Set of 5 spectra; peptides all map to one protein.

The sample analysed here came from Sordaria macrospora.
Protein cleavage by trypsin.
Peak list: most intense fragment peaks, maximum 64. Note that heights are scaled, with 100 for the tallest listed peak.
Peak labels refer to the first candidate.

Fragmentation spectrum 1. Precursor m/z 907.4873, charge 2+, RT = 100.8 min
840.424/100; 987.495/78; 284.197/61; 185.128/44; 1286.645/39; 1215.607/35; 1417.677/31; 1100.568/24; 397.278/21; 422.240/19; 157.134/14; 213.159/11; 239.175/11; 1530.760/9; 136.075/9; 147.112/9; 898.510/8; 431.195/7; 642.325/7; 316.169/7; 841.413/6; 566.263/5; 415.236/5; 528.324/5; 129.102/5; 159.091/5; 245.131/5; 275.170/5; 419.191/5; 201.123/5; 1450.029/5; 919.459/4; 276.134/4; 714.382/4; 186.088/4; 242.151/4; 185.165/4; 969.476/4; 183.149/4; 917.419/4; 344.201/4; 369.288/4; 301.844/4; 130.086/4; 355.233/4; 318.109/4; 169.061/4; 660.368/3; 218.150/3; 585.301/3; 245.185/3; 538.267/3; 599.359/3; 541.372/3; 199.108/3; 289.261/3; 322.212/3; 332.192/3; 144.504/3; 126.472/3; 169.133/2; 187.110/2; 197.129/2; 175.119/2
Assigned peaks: y1 147.112, y2 218.150, y3 275.170, y4 422.240, y5 585.301, y6 642.325, y8 840.424, y9 987.495, y10 1100.568, y11 1215.607, y12 1286.645, y13 1417.677, y14 1530.760, b2 185.128, b3 284.197, b4 397.278, b5 528.324, b6 599.359, b7 714.382, y1-18 129.102, y1-17 130.086, y2-17 201.123, y9-18 969.476, a2 157.134, a4 369.288, LV-28 internal 185.165, PT internal 199.108, LV internal 213.159, LM internal 245.131, FGA internal 276.134, LMA internal 316.169, MAD internal 318.109, VLM internal 344.201, VLMA internal 415.236, PTGY internal 419.191, LMAD internal 431.195, PTGYF internal 566.263, imm. Y 136.075
Peptide call: ALVLMADIFPTGYFGAK
Conf.: probable, 90%

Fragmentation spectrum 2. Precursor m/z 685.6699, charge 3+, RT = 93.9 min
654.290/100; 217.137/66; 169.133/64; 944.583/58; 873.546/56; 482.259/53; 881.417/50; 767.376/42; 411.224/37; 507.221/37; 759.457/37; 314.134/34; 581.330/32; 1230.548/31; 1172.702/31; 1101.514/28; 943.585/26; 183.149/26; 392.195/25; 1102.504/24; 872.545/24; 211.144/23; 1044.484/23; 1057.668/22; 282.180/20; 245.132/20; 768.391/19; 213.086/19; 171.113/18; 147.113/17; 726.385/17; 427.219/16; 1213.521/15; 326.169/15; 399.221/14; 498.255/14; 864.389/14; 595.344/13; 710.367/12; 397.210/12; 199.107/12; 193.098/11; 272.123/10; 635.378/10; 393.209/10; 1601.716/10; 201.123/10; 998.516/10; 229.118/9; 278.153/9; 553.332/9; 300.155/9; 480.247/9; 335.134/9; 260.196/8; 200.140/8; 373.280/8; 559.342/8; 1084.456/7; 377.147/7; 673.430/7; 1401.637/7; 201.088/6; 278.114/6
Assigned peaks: y1 147.113, y2 278.153, y3 392.195, y4 507.221, y5 654.290, y6 767.376, y7 881.417, y8 1044.484, y9 1101.514, y10 1230.548, b2 245.132, b7 726.385, y7-17 864.389, y10-17 1213.521, a2 217.137, AEA internal 272.123, PLA internal 282.180, EAV internal 300.155, GYN internal 335.134, FDN internal 377.147, PLAE internal 411.224, PLAEA internal 482.259, PLAEAV internal 581.330
Peptide call: IMPLAEAVEGYNLFDNMK
Conf.: confident, 99%

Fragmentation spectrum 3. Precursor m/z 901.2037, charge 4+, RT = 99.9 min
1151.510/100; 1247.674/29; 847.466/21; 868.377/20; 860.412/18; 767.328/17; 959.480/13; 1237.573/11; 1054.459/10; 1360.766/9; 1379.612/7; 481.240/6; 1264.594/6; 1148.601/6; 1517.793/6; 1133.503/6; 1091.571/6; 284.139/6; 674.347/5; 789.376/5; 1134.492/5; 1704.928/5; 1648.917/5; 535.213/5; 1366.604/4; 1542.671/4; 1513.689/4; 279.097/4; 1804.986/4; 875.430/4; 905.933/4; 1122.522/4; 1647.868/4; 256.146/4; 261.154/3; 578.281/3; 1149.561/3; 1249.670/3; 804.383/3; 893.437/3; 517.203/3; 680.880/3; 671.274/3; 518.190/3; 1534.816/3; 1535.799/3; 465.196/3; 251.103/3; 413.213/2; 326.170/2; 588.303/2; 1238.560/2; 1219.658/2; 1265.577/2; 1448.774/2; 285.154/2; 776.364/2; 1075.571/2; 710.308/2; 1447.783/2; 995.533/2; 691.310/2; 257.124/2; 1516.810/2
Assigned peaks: y2 261.154, y4 481.240, y6 710.308, y7 767.328, y8 868.377, y9 1054.459, y10 1151.510, y11 1264.594, y12 1379.612, y13 1542.671, b4 465.196, b5 578.281, b7 847.466, b9 1091.571, b10 1148.601, b11 1247.674, b12 1360.766, b12^2 680.880, b13 1447.783, b14 1534.816, b16 1704.928, y10-18 1133.503, y10-17 1134.492, b14-18 1516.810, b14-17 1517.793, YD-28 internal 251.103, PW-28 internal 256.146, QGA internal 257.124, YD internal 279.097, PW internal 284.139, GVQ internal 285.154, DLP internal 326.170, PWTGND internal 671.274, b13 iso1 1448.774
Peptide call: TAYELLRPFGVISSIGVQGAYDLPWTGNDGYNK
Conf.: confident, 99%

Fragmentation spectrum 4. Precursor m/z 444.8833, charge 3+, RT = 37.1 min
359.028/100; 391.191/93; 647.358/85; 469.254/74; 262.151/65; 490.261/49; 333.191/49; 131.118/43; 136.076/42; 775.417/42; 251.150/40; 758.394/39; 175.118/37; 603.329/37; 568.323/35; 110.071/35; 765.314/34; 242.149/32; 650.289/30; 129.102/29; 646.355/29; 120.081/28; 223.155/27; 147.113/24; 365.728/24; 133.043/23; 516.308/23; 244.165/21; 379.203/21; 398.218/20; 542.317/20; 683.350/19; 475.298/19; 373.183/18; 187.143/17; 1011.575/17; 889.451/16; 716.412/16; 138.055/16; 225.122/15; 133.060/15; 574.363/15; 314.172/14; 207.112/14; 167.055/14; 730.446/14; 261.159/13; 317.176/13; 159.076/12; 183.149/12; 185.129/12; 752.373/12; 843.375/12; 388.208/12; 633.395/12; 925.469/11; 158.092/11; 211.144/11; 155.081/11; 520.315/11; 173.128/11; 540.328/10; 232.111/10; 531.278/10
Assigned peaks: y1 175.118, y2 262.151, y3 391.191, y4 490.261, y5 650.289, y6 765.314, b2 251.150, b3 398.218, b4 469.254, b5 568.323, b6 683.350, b7 843.375, y1-17 158.092, y3-18 373.183, a2 223.155, a5 540.328, imm. H 110.071, imm. F 120.081, imm. C(cam) 133.043
Peptide call: HLFAVDC[Carbamidomethyl]VESR
Conf.: confident, 99%

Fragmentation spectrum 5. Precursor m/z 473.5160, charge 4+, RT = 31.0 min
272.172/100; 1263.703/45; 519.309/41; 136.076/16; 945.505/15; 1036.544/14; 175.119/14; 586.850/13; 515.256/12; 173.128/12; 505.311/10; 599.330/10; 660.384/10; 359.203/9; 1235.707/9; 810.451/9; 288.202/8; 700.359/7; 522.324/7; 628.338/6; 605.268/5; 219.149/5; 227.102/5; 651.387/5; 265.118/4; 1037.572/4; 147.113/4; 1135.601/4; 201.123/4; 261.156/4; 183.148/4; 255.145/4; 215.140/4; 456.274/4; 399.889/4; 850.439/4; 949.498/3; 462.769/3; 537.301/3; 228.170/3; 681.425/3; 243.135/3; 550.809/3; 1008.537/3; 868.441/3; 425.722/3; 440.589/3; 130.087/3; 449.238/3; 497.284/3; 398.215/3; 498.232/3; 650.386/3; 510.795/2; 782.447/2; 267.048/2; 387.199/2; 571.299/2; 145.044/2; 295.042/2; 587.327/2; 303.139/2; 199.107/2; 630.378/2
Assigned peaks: y1 175.119, y2 272.172, y3 387.199, y4 515.256, y5 628.338, b2 228.170, b8^2 462.769, b9^2 519.309, b11 1263.703, y2-17 255.145, y4-17 498.232, b9-17^2 510.795, a11 1235.707, PE-28 internal 199.107, EL-28 internal 215.140, PE internal 227.102, EL internal 243.135
Peptide call: KVSVQERPIPELQDPR
Conf.: confident, 99%

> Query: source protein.
S-(Hydroxymethyl)glutathione dehydrogenase (SMACR_00118, A0A8S8ZQR7).

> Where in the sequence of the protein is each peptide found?
KVSVQERPIPELQDPR (27-42), ALVLMADIFPTGYFGAK (159-175), HLFAVDCVESR (215-225), TAYELLRPFGVISSIGVQGAYDLPWTGNDGYNK (280-312), IMPLAEAVEGYNLFDNMK (348-365).

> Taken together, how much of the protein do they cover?
The sequence coverage is 95 of 373 residues, equal to 25%.